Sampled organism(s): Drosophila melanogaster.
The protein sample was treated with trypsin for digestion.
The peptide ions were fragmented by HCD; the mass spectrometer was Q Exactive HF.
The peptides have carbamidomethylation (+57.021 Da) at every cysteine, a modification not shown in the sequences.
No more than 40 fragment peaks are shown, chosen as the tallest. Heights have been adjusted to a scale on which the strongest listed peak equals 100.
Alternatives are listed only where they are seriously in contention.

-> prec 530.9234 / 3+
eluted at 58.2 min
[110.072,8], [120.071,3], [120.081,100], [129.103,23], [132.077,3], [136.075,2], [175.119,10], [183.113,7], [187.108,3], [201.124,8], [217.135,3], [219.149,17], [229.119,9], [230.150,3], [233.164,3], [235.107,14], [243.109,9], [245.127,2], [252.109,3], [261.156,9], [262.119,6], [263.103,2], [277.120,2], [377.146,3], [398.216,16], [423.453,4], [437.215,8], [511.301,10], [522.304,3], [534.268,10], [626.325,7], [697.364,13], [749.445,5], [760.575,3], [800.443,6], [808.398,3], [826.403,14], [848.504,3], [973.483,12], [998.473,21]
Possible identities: {"IDFNQFEADIHNK": "very high, 99%"}
Modified residues: none | Formula: C71H103N19O23 | Precursor error: +0.6 ppm | Share of listed intensity explained: 72% | Protein match: NADH dehydrogenase [ubiquinone] 1 alpha subcomplex subunit 10, mitochondrial (ND-42, P91929) | Residues: 307-319 | Observed mass: 1589.748 Da | Residues the ladder does not order: I1-D2, F3-Q5, N12-K13
Matched peaks: 261.156 y2; 398.216 y3; 511.301 y4; 626.325 y5; 697.364 y6; 826.403 y7; 973.483 y8; 229.119 b2; 129.103 y1-18; 808.398 y7-18; 201.124 a2; 235.107 internal-DF-28; 243.109 internal-NQ; 252.109 internal-HN; 262.119 internal-FN; 263.103 internal-DF; 277.120 internal-FE; 377.146 internal-DFN; 437.215 internal-ADIH; 110.072 imm. H; 120.081 imm. F